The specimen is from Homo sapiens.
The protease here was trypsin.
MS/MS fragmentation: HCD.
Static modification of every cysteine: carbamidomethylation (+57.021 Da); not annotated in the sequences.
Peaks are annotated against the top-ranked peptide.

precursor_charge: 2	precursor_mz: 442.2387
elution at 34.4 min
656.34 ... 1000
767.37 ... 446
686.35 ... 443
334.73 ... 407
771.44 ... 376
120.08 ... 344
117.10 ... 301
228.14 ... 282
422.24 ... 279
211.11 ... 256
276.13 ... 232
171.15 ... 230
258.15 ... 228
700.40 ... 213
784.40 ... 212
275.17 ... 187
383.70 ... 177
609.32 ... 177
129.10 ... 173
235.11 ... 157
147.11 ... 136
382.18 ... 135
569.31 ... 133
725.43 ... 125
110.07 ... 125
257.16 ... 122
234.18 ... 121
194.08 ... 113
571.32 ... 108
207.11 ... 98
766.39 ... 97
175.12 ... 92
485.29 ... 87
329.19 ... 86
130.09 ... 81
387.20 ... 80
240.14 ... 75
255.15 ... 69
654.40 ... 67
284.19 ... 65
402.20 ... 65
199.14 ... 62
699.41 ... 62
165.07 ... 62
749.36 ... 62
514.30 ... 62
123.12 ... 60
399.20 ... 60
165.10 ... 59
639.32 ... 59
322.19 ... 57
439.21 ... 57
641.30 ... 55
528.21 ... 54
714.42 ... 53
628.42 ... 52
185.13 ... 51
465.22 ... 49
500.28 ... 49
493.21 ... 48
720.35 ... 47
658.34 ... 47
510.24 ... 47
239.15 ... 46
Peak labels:
147.11 → y1
275.17 → y2
422.24 → y3
569.31 → y4
656.34 → y5
784.40 → y6
228.14 → b2
129.10 → y1-H2O
130.09 → y1-NH3
257.16 → y2-H2O
258.15 → y2-NH3
639.32 → y5-NH3
766.39 → y6-H2O
767.37 → y6-NH3
383.70 → y6-H2O++
211.11 → b2-NH3
207.11 → SF-CO internal
235.11 → SF internal
276.13 → FQ internal
382.18 → SFF internal
510.24 → QSFF internal
120.08 → imm(F)
Interpretation: VQSFFQK, probability 0.99
Monoisotopic mass: 882.4600 Da
Error: +3.3 ppm
Matched intensity: 52%
Protein: Phosphatidylinositol 4-phosphate 3-kinase C2 domain-containing subunit alpha (PIK3C2A, O00443)
Residues: 1082-1088
Precursor neutral mass: 882.463 Da
Stretches of unproven order: none